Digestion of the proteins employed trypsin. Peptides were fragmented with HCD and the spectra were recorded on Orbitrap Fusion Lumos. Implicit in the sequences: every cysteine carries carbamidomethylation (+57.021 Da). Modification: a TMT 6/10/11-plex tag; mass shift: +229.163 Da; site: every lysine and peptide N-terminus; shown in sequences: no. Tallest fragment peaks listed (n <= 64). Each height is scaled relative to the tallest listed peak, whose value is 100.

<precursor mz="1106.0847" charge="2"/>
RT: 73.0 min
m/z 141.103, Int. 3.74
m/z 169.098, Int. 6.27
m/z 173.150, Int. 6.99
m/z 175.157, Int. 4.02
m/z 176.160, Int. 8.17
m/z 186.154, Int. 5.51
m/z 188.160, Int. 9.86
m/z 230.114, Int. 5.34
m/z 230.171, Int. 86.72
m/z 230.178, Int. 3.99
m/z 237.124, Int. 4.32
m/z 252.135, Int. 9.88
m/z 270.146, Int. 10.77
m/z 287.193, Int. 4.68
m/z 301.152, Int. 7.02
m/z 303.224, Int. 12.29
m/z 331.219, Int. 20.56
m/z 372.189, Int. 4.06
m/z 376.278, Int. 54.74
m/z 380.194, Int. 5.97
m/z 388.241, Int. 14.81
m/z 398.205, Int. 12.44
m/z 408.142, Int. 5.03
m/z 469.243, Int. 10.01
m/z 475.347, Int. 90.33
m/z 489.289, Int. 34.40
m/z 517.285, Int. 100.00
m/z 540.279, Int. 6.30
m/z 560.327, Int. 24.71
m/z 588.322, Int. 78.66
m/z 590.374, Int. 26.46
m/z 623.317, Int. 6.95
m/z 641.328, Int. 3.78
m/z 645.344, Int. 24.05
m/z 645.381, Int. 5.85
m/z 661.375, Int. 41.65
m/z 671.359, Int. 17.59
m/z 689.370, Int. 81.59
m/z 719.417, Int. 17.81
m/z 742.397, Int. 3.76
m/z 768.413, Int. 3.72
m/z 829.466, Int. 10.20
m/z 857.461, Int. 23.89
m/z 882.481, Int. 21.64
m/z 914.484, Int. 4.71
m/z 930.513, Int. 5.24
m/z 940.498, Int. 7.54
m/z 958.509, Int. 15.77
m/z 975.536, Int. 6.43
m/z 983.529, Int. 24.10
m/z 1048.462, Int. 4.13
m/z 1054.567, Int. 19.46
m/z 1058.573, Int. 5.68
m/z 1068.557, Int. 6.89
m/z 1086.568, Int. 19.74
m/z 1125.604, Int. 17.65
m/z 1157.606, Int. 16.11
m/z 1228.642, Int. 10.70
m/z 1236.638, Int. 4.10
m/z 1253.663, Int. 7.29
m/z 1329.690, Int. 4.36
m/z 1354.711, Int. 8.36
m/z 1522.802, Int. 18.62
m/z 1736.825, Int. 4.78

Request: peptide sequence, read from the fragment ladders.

The precursor at m/z 1106.0847 with charge 2+ has a neutral mass of 2210.155 Da.

y-ion ladder, read starting at the C-terminus, from H2O plus a proton (19.018):
y1 376.278: +357.260 = K(+229.16)
y2 475.347: +99.069 = V
y3 590.374: +115.027 = D
y4 719.417: +129.043 = E
y5 882.481: +163.064 = Y
y6 983.529: +101.048 = T
y7 1054.567: +71.038 = A
y8 1125.604: +71.037 = A
y9 1253.663: +128.059 = Q
y10 1354.711: +101.048 = T
y12 1522.802: +168.091 = a gap (could be A + P, in either order)
From the last y ion to the intact peptide (MH+): 688.36 = a gap, left open

Beginning at a proton (1.007), read the b ions from the N-terminus:
b1 331.219: +330.212 = T with the terminal +229.16
b2 388.241: +57.022 = G
b3 517.285: +129.044 = E
b4 588.322: +71.037 = A
b5 689.370: +101.048 = T
b7 857.461: +168.091 = a gap (could be A + P, in either order)
b8 958.509: +101.048 = T
b9 1086.568: +128.059 = Q
b10 1157.606: +71.038 = A
b11 1228.642: +71.036 = A
b12 1329.690: +101.048 = T
b? 1736.825: +407.135 = a gap, left open
End of the b ladder to MH+ - H2O: 456.33 = a gap (could be K(+229.16) + V, in either order)

These singly charged ions give only part of the sequence: TGEAT(168.091 Da)TQAATYEDVK.

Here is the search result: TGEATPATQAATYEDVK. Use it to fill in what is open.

PA accounts for the 168.091 gap (calc. 168.090).
The peptide's calculated mass is 2210.147 Da.

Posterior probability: 0.99
Peak identities:
141.103,internal PA-CO
169.098,internal PA
230.114,internal TQ
230.171,cleaved tag
252.135,internal ATP-H2O
270.146,internal ATP
301.152,internal ATQ
303.224,a1
331.219,b1
372.189,internal ATQA
376.278,y1
388.241,b2
398.205,internal PATQ
408.142,internal YED
469.243,internal PATQA
475.347,y2
489.289,a3
517.285,b3
540.279,internal PATQAA
560.327,a4
588.322,b4
590.374,y3
661.375,a5
671.359,b5-H2O
689.370,b5
719.417,y4
768.413,b6-H2O
829.466,a7
857.461,b7
882.481,y5
930.513,a8
940.498,b8-H2O
958.509,b8
983.529,y6
1054.567,y7
1058.573,a9
1068.557,b9-H2O
1086.568,b9
1125.604,y8
1157.606,b10
1228.642,b11
1236.638,y9-NH3
1253.663,y9
1329.690,b12
1354.711,y10
1522.802,y12
1736.825,b15